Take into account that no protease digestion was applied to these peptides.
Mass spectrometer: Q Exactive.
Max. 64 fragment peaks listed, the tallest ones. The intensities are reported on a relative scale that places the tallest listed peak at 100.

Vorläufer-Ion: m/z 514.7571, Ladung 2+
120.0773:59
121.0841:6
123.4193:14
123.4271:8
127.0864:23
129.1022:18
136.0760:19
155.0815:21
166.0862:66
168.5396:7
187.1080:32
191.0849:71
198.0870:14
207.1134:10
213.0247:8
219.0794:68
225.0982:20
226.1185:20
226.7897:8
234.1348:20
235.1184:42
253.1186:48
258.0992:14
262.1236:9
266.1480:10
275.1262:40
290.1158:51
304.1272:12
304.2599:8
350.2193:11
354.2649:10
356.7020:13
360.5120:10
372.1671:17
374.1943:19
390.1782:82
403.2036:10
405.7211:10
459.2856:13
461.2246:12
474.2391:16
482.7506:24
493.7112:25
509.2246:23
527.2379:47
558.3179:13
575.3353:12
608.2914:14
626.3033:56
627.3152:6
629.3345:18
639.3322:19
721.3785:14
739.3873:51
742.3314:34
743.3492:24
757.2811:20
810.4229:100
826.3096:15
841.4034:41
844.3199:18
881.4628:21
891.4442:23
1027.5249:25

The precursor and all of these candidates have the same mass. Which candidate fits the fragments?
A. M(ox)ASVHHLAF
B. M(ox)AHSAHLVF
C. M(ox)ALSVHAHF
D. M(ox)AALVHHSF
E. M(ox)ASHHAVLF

D; M(ox)AALVHHSF. Count of matched b and y ions: 5 for A, 5 for B, 5 for C, 13 for D and 5 for E.

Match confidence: 99%
Labelled peaks: 166.0862 (y1), 253.1186 (y2), 390.1782 (y3), 527.2379 (y4), 626.3033 (y5), 739.3873 (y6), 810.4229 (y7), 405.7211 (y7 2+), 881.4628 (y8), 219.0794 (b2), 290.1158 (b3), 403.2036 (b4), 639.3322 (b6), 372.1671 (y3-H2O), 509.2246 (y4-H2O), 608.2914 (y5-H2O), 721.3785 (y6-H2O), 155.0815 (b2-CH4SO), 226.1185 (b3-CH4SO), 191.0849 (a2), 262.1236 (a3), 482.7506 (p-CH4SO 2+), 225.0982 (internal HS), 275.1262 (internal HH), 350.2193 (internal LVH), 374.1943 (internal VHH), 461.2246 (internal VHHS)